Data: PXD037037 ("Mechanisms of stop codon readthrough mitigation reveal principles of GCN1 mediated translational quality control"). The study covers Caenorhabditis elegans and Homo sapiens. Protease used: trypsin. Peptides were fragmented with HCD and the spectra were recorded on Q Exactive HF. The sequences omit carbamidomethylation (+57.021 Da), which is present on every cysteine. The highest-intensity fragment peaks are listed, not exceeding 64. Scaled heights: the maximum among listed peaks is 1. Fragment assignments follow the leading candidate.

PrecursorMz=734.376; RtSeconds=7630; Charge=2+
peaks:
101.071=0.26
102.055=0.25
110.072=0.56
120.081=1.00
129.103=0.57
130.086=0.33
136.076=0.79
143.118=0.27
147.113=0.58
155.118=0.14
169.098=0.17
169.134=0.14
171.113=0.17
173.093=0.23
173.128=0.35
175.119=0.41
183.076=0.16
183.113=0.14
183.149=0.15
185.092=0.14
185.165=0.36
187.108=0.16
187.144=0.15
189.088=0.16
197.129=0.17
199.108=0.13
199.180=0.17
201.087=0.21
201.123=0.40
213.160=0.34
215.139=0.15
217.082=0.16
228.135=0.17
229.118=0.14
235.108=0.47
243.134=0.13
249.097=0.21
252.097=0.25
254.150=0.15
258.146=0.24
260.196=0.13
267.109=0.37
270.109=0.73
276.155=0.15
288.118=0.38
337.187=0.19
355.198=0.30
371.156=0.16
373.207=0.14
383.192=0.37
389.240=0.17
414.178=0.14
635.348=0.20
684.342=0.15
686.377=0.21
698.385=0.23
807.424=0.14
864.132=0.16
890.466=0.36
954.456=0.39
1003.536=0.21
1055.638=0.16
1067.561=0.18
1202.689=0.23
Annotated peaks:
147.113 y(1)
276.155 y(2)
389.240 y(3)
635.348 y(5)
954.456 y(8)
201.087 b(2)
288.118 b(3)
129.103 y(1)-18
130.086 y(1)-17
258.146 y(2)-18
686.377 y(6)-64
890.466 y(8)-64
183.076 b(2)-18
270.109 b(3)-18
383.192 b(4)-18
102.055 a(1)
173.093 a(2)
120.081 Imm-F
Candidate peptides:
* EASIIGFN[Deamidated]M[Oxidation]VLEK - 0.95
PTMs: deamidation on N8 and oxidation on M9
Species: Caenorhabditis elegans
Stretches of unproven order: E1-A2, G6-N8, M9-V10